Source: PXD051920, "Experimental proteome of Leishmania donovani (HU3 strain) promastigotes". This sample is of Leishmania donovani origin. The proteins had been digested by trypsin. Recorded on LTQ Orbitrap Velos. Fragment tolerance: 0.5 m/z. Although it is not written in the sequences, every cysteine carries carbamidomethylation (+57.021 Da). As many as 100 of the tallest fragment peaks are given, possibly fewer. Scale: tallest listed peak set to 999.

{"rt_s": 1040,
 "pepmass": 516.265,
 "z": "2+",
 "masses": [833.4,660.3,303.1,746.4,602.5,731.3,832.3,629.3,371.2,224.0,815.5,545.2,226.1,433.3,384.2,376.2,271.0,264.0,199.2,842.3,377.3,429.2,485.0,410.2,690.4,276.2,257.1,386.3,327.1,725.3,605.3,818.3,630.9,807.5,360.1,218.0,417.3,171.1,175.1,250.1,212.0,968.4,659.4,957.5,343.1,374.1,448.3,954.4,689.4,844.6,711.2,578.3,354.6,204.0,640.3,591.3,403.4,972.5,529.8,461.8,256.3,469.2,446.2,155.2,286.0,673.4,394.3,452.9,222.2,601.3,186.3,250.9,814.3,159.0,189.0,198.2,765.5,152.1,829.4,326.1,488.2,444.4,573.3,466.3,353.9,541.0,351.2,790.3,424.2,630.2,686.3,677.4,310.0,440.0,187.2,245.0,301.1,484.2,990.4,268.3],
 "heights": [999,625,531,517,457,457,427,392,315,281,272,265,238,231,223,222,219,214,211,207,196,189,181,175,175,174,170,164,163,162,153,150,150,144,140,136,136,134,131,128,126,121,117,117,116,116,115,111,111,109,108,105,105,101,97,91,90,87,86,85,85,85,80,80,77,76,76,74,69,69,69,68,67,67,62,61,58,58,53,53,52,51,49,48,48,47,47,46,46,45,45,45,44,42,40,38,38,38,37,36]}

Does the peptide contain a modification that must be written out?
No modification to report.

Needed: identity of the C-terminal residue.
That is arginine (R).

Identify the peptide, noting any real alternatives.
TPSGSGPATTR
Reliability: 0.99

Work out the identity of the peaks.
171.1 = a2, 175.1 = y1, 199.2 = b2, 276.2 = y2, 343.1 = b4, 377.3 = y3, 417.3 = y9^2+, 448.3 = y4, 469.2 = b6-H2O, 602.5 = y6, 689.4 = y7, 746.4 = y8, 829.4 = a10, 833.4 = y9

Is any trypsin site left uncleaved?
Missed sites: 0.

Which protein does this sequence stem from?
Uncharacterized protein (CGC21_8015, A0A504XF57), residues 275 to 285 (not unique: other genes encoding it, 3).

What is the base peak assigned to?
Assignment for m/z 833.4: y9, i.e. the last 9 residues (SGSGPATTR), charge 1+.

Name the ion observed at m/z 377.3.
m/z 377.3: y3, the last 3 residues (TTR), charge 1+.